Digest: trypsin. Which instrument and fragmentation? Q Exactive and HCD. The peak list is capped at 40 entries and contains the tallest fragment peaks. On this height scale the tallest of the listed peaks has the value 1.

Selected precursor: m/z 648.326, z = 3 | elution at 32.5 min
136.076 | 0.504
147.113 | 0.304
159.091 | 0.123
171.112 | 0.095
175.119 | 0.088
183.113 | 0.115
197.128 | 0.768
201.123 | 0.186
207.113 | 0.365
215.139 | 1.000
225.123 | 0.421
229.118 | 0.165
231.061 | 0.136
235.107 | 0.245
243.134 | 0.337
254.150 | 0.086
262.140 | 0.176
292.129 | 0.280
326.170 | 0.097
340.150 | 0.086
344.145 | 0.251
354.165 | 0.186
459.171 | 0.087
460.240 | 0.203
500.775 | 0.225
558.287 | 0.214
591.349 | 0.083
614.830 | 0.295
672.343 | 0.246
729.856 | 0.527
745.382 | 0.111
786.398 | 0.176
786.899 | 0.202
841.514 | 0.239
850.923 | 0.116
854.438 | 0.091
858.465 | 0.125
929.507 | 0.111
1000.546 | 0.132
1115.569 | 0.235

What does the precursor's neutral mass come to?
The m/z less the proton mass (1.00728), all multiplied by 3, is 1941.956 Da.

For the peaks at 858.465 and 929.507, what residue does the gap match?
Gap: 71.042 | Match: alanine (A) | Residue mass: 71.037

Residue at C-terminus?
That is lysine (K).

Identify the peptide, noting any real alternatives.
#1 ELEIDDIDAALREPTDK	near certain, 99%

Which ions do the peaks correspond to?
147.11 y1, 201.12 int. ID-CO, 215.14 a2, 225.12 b2-H2O, 229.12 int. ID, 231.06 int. DD, 243.13 b2, 262.14 y2, 344.15 int. IDD, 354.17 b3-H2O, 459.17 int. DDID, 460.24 y4, 500.78 y9^2, 558.29 y10^2, 614.83 y11^2, 672.34 y12^2, 729.86 y13^2, 745.38 y6, 786.40 y14^2, 786.90 y14^2 isotope, 850.92 y15^2, 858.47 y7, 929.51 y8, 1000.55 y9, 1115.57 y10